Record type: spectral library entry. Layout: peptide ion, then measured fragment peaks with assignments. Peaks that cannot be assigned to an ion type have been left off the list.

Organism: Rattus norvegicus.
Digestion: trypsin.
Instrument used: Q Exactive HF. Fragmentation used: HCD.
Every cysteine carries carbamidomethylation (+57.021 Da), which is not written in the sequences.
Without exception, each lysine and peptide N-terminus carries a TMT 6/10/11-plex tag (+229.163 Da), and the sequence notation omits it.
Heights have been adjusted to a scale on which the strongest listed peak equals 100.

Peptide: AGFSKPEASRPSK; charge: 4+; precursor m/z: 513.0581
230.170; 100 tag ion
560.362; 91 y3
475.297; 69 b5²⁺
376.276; 61 y1
588.346; 58 b7²⁺
497.291; 45 b10³⁺
437.770; 34 y6²⁺
463.310; 24 y2
550.822; 21 y8²⁺
508.811; 20 prec-H2O⁴⁺+i
583.673; 20 y12³⁺
667.376; 18 b9²⁺
280.684; 17 y3²⁺
736.919; 15 b10-NH3²⁺
508.556; 13 prec-H2O⁴⁺
120.081; 12 immonium F
623.862; 12 b8²⁺
Estimated probability: 99%

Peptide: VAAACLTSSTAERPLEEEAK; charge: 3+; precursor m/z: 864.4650
230.170; 100 tag ion
329.240; 83 b1
1132.081; 82 y19²⁺
1044.582; 61 y7
376.275; 44 y1
1096.559; 40 y18²⁺
600.849; 38 y8²⁺
858.462; 38 prec-H2O³⁺
400.277; 37 b2
471.314; 37 b3
447.311; 35 y2
774.406; 35 b13²⁺
1061.039; 33 y17²⁺
301.244; 30 a1
542.351; 29 b4
1073.031; 28 b18²⁺
1025.536; 25 y16²⁺
705.398; 24 y4
702.379; 22 b5
944.000; 22 b16²⁺
814.426; 22 b14-NH3²⁺
576.357; 21 y3
834.450; 20 y5
888.965; 20 y14²⁺
815.457; 19 b6
1391.703; 15 b12
945.509; 14 y15²⁺
916.516; 13 b7
1108.549; 12 b19²⁺
1008.526; 11 b17²⁺
Estimated probability: 99%

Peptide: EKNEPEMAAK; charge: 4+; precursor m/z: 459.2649
376.276; 100 y1
593.331; 72 b6²⁺
230.171; 62 tag ion
447.314; 56 y2
480.283; 49 b4²⁺
102.056; 31 immonium E
518.350; 29 y3
104.053; 20 immonium M
415.762; 13 b3²⁺
658.852; 10 b7²⁺
471.770; 9 b4-NH3²⁺
Estimated probability: 99%

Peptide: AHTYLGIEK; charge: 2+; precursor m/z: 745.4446
230.170; 100 tag ion
376.276; 64 y1
110.072; 29 immonium H
301.209; 25 b1
736.423; 20 prec-H2O²⁺
136.076; 18 immonium Y
985.555; 12 b7
1052.616; 11 y7
273.213; 11 a1
702.372; 11 b4
505.317; 10 y2
951.566; 10 y6
438.266; 10 b2
Estimated probability: 99%

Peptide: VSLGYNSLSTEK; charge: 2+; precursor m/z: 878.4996
230.170; 100 tag ion
376.276; 59 y1
329.238; 45 b1
1427.757; 29 y11
869.496; 29 prec-H2O²⁺
416.272; 23 b2
693.402; 22 y4
301.244; 20 a1
1227.641; 19 y9
529.354; 19 b3
586.376; 13 b4
950.515; 13 b7
1007.551; 13 y7
863.489; 12 b6
606.370; 12 y3
1063.601; 11 b8
893.513; 11 y6
806.480; 10 y5
505.319; 10 y2
1340.739; 10 y10
749.448; 9 b5
1150.618; 9 b9
501.364; 8 a3
1380.738; 7 b11
Estimated probability: 99%